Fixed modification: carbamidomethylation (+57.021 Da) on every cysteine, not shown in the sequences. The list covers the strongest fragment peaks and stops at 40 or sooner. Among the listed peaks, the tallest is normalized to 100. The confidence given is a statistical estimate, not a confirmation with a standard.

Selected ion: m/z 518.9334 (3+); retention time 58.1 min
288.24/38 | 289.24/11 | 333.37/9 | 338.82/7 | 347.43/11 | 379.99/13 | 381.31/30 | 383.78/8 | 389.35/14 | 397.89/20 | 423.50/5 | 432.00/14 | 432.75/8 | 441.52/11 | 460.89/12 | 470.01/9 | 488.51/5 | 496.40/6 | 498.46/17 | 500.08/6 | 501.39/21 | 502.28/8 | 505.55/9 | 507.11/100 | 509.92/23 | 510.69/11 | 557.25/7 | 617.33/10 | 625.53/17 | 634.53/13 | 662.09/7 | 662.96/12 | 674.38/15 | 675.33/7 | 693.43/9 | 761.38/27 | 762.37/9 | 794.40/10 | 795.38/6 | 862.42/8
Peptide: TLHNNLTSGVDDLR [0.90]
Modified residues: none | Elemental formula: C64H107N21O24 | Theoretical neutral mass: 1553.7798 Da | Mass error: -0.9 ppm | Matched intensity: 47% | Backbone bonds with an ion: 6 of 13 | Neutral mass: 1553.778 Da | Order not fixed by the main ion series: T1-N5, V10-D12, L13-R14
Identified fragments: 288.24 (y2); 347.43 (b6²⁺); 381.31 (y7²⁺); 397.89 (b7²⁺); 432.00 (y8²⁺); 441.52 (b8²⁺); 460.89 (b9-H2O²⁺); 470.01 (b9²⁺); 488.51 (y9²⁺); 617.33 (y5); 625.53 (b12-H2O²⁺); 634.53 (b12²⁺); 674.38 (y6); 693.43 (b6); 761.38 (y7); 762.37 (y7 iso1); 794.40 (b7); 795.38 (b7 iso1); 862.42 (y8)

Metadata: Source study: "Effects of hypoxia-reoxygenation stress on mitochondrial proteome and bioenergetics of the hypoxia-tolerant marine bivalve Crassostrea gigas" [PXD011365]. The sample derives from Magallana gigas. Conditions of this sample: material: gill mitochondria; extract: phosphoprotein-enriched mitochondrial proteins. Peptides were produced with trypsin as the protease. The peptide ions were fragmented by CID. Fragment masses are of low resolution, good to about 0.5 m/z.